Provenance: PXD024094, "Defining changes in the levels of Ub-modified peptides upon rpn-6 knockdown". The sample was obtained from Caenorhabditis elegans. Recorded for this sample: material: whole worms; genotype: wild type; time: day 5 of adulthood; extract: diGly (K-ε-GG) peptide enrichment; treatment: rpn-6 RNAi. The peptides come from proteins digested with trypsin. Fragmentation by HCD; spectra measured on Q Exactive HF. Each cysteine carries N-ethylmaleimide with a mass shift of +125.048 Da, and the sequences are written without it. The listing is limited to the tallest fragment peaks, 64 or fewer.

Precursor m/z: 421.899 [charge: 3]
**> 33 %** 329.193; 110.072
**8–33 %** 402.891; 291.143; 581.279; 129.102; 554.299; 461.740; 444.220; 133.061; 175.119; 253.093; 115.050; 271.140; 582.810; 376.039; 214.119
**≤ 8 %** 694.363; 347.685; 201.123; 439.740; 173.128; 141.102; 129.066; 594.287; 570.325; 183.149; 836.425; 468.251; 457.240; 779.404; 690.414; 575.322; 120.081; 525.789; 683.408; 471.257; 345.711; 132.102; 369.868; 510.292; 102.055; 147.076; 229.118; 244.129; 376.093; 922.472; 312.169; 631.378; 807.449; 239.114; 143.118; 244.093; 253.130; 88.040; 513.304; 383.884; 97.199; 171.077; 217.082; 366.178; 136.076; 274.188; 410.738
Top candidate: VK(gg)DIIHDPGR
Posterior probability: 99%
Mods: a diglycine remnant of ubiquitin on K2
Share of listed intensity explained: 57%
Bond coverage: 8 of 9
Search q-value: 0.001
Species: Caenorhabditis elegans
Precursor neutral mass: 1262.675 Da
Termini: one end was not made by the enzyme
Order not shown by the fragments: P8-G9
Fragment matches:
88.040 imm D
110.072 imm H
175.119 y1
201.123 DI-CO internal
229.118 DI internal
253.093 HD internal
291.143 y5 2+
312.169 y3-NH3
329.193 y3
347.685 y6 2+
366.178 IHD internal
410.738 b6 2+
444.220 y4
457.240 b3
461.740 y8 2+
468.251 b7 2+
471.257 K(gg)DI internal
570.325 b4
581.279 y5
582.810 y9 2+
683.408 b5
694.363 y6
807.449 y7
922.472 y8